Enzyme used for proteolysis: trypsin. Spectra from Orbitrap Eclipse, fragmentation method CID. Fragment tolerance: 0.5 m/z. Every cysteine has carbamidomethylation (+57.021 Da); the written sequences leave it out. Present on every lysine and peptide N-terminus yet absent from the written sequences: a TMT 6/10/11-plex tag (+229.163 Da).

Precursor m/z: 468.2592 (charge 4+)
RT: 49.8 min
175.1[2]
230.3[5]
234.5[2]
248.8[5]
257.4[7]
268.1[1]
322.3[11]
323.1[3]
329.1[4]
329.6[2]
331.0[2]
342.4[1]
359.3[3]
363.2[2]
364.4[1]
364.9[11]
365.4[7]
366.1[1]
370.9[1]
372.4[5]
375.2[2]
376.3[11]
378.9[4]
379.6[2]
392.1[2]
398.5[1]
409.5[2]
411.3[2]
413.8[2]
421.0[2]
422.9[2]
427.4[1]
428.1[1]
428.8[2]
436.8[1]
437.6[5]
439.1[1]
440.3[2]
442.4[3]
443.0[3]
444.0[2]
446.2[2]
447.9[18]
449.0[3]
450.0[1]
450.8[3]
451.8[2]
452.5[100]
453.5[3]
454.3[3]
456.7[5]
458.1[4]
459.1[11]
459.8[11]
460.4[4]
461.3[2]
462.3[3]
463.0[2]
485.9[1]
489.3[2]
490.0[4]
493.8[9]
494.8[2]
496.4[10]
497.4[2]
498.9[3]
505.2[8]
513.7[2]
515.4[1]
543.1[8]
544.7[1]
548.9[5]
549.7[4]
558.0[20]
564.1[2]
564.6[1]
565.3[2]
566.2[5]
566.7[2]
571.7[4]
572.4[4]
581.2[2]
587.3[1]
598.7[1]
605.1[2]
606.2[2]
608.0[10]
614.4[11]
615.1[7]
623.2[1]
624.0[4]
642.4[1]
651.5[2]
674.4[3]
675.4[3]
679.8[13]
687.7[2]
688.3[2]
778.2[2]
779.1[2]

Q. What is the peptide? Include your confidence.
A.
#1 EHM(ox)IQNEVSILRR: 99%

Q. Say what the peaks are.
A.
ion	m/z
b3++	322.3
b1	359.3
y11+++	459.1
y8++	493.8
b2	496.4
b2 iso1	497.4
y9++	558.0

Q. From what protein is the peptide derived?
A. Serine/threonine-protein kinase DCLK1 (Dclk1, Q9JLM8), residues 446 to 458.

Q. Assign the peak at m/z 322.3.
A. Assignment for m/z 322.3: b3++, i.e. the first 3 residues (EHM), charge 2+.

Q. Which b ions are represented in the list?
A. b1, b2 and b3.